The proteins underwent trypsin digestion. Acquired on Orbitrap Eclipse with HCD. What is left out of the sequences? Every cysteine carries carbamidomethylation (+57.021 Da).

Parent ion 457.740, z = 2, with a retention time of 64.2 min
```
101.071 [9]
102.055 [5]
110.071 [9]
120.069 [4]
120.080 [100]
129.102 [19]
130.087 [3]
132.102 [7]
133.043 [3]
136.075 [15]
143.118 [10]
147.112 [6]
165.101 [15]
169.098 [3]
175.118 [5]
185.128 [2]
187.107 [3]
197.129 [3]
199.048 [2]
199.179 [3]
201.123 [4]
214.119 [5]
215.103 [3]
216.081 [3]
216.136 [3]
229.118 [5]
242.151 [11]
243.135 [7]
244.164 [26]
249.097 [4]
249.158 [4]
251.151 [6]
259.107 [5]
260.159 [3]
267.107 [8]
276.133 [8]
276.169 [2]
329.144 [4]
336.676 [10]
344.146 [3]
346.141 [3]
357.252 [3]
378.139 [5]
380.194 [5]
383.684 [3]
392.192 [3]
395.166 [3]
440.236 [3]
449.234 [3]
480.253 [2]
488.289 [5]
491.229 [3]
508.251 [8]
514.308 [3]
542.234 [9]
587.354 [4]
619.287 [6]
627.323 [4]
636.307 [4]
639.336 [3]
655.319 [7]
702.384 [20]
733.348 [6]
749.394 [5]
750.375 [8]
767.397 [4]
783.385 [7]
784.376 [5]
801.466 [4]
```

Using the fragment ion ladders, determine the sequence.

With m/z 457.740 and charge 2+, the precursor has a neutral mass of 913.465 Da.

y series from the C-terminal end, starting value H2O + H+ (19.018):
y1 132.102: +113.084 = L/I
y2 260.159: +128.057 = Q
y? 639.336: +379.177 = an open gap
y? 767.397: +128.061 = Q
Subtracting the last y ion from MH+: 147.08 = F

b ions: N-terminus first, starting mass one proton (1.007):
b2 276.133: +275.126 = perhaps F + Q, or K + M(+15.99) (order unknown)
b4 542.234: +266.101 = perhaps E + H (order unknown)
b5 655.319: +113.085 = L/I
b6 783.385: +128.066 = Q
Remainder from the last b ion to MH+ minus water: 113.08 = L/I

These steps get as far as FQ[gap 266.101]LQL, leaving the gaps open. Each L may be isoleucine.

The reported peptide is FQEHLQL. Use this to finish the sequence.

266.101: EH, 266.102 by calculation
Whole peptide: calculated 913.466 Da, measured 913.465.

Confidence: 0.95
Fragment annotation:
y1 132.102
y2 260.159
y5 639.336
y6 767.397
b2 276.133
b4 542.234
b5 655.319
b6 783.385
b6^2 392.192
y2-H2O 242.151
y2-NH3 243.135
y6-H2O 749.394
y6-NH3 750.375
b2-NH3 259.107
b6-NH3^2 383.684
a5 627.323
precursor-NH3^2 449.234
int. EHL 380.194
int. QEH 395.166
int. QEHL 508.251
imm. Q 101.071
imm. E 102.055
imm. H 110.071
imm. F 120.080